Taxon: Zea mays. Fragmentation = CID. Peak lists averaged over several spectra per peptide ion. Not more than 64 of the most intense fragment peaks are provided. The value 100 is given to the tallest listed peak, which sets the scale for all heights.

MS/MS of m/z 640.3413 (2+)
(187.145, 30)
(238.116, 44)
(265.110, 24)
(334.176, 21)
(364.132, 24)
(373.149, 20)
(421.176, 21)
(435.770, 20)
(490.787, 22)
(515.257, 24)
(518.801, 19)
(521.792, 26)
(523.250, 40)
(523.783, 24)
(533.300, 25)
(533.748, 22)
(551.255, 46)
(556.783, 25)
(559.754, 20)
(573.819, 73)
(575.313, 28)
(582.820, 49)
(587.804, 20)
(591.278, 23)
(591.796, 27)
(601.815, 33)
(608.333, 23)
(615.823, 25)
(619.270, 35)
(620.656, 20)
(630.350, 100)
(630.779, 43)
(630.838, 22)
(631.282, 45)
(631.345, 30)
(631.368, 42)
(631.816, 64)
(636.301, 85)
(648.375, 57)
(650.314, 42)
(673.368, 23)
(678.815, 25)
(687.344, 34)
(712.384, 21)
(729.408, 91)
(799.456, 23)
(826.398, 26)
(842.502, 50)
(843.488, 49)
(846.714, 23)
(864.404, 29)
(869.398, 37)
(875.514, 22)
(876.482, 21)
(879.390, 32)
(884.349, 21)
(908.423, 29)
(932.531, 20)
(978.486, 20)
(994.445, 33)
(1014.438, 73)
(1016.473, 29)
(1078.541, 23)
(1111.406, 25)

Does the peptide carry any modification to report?
No, none.

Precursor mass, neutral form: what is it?
1278.668 Da; that is (m/z − 1.00728) times 2.

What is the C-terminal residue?
R (arginine).

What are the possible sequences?
DQGHLVDLVQR
Estimated probability: 99%

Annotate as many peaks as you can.
| m/z | ion |
|---|---|
| 518.801 | y9++ |
| 523.250 | a5 |
| 551.255 | b5 |
| 573.819 | y10-H2O++ |
| 582.820 | y10++ |
| 630.350 | y5 |
| 631.345 | parent-H2O++ |
| 631.816 | parent-NH3++ |
| 650.314 | b6 |
| 712.384 | y6-NH3 |
| 729.408 | y6 |
| 842.502 | y7 |

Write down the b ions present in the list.
b5 and b6.

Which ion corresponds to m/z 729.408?
Identity of m/z 729.408: y6 - the last 6 residues (VDLVQR), charge 1+.

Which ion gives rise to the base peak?
m/z 630.350 = y5; the last 5 residues (DLVQR), charge 1+.

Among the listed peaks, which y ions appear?
y5, y6, y7, y9 and y10.